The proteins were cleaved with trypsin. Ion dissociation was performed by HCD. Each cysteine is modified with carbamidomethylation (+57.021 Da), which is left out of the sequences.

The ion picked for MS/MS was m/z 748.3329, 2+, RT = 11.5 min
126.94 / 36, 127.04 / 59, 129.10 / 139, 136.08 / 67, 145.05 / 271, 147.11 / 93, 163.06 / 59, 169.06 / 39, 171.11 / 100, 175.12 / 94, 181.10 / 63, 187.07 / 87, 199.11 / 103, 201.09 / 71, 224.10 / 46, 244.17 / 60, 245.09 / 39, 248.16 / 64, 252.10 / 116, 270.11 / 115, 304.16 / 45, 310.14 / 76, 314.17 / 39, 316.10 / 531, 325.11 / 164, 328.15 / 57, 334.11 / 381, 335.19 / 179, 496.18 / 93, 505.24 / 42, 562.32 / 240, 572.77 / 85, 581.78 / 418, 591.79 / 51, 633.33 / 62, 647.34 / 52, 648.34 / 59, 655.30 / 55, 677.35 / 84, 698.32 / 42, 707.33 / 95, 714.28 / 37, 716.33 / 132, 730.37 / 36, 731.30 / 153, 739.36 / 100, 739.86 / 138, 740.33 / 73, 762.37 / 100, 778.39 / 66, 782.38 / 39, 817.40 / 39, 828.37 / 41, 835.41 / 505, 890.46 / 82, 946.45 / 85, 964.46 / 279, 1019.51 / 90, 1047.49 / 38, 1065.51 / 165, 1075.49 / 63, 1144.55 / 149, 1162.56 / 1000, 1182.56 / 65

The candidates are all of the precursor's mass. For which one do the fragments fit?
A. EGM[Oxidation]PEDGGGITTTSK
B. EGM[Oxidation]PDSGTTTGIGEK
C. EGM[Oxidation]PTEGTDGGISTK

Option C: EGM[Oxidation]PTEGTDGGISTK. Matched b and y ions per candidate: 8 for A, 7 for B and 14 for C.

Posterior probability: 0.99
Peaks accounted for: y1-18 129.10, y1 147.11, b2-18 169.06, internal-GI 171.11, internal-PT-18 181.10, b2 187.07, internal-PT 199.11, internal-M[Oxidation]P 245.09, y2 248.16, b3-64 270.11, internal-PTE-18 310.14, b3-18 316.10, internal-PTE 328.15, b3 334.11, y3 335.19, y6 562.32, y12-18(2+) 572.77, y12(2+) 581.78, y13(2+) 655.30, y7 677.35, precursor-64(2+) 716.33, y8 778.39, y9-18 817.40, y9 835.41, y10-18 946.45, y10 964.46, y11-18 1047.49, y11 1065.51, y12-18 1144.55, y12 1162.56